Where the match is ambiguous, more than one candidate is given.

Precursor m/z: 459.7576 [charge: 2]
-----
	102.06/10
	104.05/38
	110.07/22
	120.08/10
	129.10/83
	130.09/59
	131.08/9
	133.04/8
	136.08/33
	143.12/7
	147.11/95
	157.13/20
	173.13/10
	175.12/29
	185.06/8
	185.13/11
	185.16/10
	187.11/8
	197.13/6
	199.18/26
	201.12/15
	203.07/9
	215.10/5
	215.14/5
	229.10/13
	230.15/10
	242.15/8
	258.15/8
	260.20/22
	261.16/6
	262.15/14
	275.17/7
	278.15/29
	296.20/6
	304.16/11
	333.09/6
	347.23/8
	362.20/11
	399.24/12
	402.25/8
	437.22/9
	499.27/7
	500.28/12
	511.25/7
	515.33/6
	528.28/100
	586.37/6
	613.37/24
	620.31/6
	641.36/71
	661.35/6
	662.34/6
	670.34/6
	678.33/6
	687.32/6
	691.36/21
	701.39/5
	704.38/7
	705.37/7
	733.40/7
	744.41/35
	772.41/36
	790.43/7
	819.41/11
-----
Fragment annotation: b4 528.28 | y1 147.11 | y1-H2O 129.10 | b5 641.36 | y1-NH3 130.09 | imm(M) 104.05 | b6 772.41 | a6 744.41 | y2 278.15 | a5 613.37 | b3 399.24 | a4 500.28 | imm(E) 102.06 | b4-NH3 511.25
Best hit: RLEEIMK
Conf.: medium, 75%
Alternative assignments: RLEELMK (very low, 5%)
Mass alone cannot separate the I and L versions.

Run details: Species in the dataset: Homo sapiens and Mus musculus. Sample conditions: material: pancreatic islets. Proteins were digested with trypsin. Instrument: Q Exactive (fragmentation by HCD).